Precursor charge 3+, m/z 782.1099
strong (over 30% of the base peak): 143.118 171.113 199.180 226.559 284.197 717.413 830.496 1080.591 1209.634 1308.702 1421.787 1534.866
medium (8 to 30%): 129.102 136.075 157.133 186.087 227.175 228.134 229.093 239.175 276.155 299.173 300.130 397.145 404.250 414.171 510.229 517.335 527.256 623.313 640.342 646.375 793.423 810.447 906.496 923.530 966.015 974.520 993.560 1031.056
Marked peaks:
276.155: y2 +EK
404.250: y3 +K
517.335: y4 +L
646.375: y5 +E
717.413: y6 +A
830.496: y7 +I
993.560: y8 +Y
1080.591: y9 +S
1209.634: y10 +E
1308.702: y11 +V
1421.787: y12 +I
1534.866: y13 +I
974.520: y17++
1031.056: y18++ +I
171.113: b2 +VA
284.197: b3 +I
810.447: b8
923.530: b9 +I
129.102: y1-H2O
966.015: y17-NH3++
793.423: b8-NH3
906.496: b9-NH3
143.118: a2
186.087: internal GQ
199.180: internal II-CO
227.175: internal II
228.134: internal IN
229.093: internal NN
299.173: internal GQI
300.130: internal NGQ
414.171: internal NNGQ
136.075: Imm-Y
Putative IDs:
1. VAIINNGQIIVESYIAELKEK (99%)
Monoisotopic mass: 2343.3050 Da | Mass error: +1.2 ppm | Share of listed intensity explained: 85% | Bond coverage: 15 of 20 | From protein: ABC-type multidrug transport system, ATPase component (Ferpe_0801, H9UBM4) | Position in protein: 205-225 | Order not shown by the fragments: V1-A2, N5-Q8, E20-K21

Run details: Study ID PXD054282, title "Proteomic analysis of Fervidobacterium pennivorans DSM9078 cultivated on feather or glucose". Taxonomy: Fervidobacterium pennivorans DSM 9078. Sample details: strain: DSM 9078; genome: CP003260. The digest was prepared with trypsin. MS instrument: Orbitrap Exploris 480.